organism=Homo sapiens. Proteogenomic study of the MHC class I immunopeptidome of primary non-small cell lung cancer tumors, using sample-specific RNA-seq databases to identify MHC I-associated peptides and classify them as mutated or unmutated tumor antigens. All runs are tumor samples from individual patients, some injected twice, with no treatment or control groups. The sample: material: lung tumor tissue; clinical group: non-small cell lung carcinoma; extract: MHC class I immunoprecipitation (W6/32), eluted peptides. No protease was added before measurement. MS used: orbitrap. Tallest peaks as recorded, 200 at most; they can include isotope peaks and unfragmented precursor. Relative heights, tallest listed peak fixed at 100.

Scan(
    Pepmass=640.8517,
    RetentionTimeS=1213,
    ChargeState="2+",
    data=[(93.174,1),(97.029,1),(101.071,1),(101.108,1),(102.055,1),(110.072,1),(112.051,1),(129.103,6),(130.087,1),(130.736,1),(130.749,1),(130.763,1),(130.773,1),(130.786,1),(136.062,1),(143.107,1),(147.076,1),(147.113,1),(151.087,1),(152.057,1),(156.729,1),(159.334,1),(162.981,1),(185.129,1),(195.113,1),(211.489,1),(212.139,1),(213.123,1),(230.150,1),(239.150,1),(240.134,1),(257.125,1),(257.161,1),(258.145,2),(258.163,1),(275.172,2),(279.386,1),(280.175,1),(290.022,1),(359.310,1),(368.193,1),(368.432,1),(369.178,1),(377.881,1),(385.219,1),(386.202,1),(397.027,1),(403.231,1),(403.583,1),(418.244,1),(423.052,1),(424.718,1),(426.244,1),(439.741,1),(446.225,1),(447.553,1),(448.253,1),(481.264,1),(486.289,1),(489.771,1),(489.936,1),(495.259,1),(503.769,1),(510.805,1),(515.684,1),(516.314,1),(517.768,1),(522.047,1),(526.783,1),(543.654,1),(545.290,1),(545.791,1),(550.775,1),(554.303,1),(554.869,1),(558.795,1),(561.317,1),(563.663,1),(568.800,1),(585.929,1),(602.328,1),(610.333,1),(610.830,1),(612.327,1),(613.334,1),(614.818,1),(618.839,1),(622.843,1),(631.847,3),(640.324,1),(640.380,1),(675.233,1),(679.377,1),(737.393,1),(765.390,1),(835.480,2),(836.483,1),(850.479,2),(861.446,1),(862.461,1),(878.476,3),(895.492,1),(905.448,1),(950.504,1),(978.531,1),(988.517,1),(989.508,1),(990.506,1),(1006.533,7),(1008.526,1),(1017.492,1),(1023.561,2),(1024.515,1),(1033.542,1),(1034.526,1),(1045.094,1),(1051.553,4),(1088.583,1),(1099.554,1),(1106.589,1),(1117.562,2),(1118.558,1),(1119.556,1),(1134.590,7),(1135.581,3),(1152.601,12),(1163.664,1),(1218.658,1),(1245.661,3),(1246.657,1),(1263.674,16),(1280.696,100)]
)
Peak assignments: 147.113 is y1 | 275.172 is y2 | 403.231 is y3 | 516.314 is y4 | 679.377 is y5 | 835.480 is y6 | 418.244 is y6^2+ | 950.504 is y7 | 1051.553 is y8 | 1152.601 is y9 | 230.150 is b2 | 446.225 is b4 | 602.328 is b5 | 765.390 is b6 | 878.476 is b7 | 439.741 is b7^2+ | 1006.533 is b8 | 503.769 is b8^2+ | 1134.590 is b9 | 129.103 is y1-18 | 130.087 is y1-17 | 257.161 is y2-18 | 258.145 is y2-17 | 385.219 is y3-18 | 386.202 is y3-17 | 1033.542 is y8-18 | 1034.526 is y8-17 | 517.768 is y8-17^2+ | 212.139 is b2-18 | 213.123 is b2-17 | 861.446 is b7-17 | 988.517 is b8-18 | 989.508 is b8-17 | 495.259 is b8-17^2+ | 1117.562 is b9-17 | 558.795 is b9-18^2+ | 101.108 is a1 | 737.393 is a6 | 850.479 is a7 | 978.531 is a8 | 1106.589 is a9 | 631.847 is precursor-18^2+ | 1280.696 is precursor | 561.317 is internal RYIQ | 101.071 is imm(Q) | 258.163 is y2-18 13C | 836.483 is y6 13C | 990.506 is b8-17 13C | 1118.558 is b9-17 13C
Peptide candidates:
- KTTDRYIQQK (secure, 99%)
PTMs: none
Calculated mass: 1279.6884 Da
Precursor mass error: +0.3 ppm
Explained intensity: 80%
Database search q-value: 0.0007
Source protein: Metastasis-associated protein MTA2 (MTA2, O94776)
Organism: Homo sapiens
Order not fixed by the main ion series: none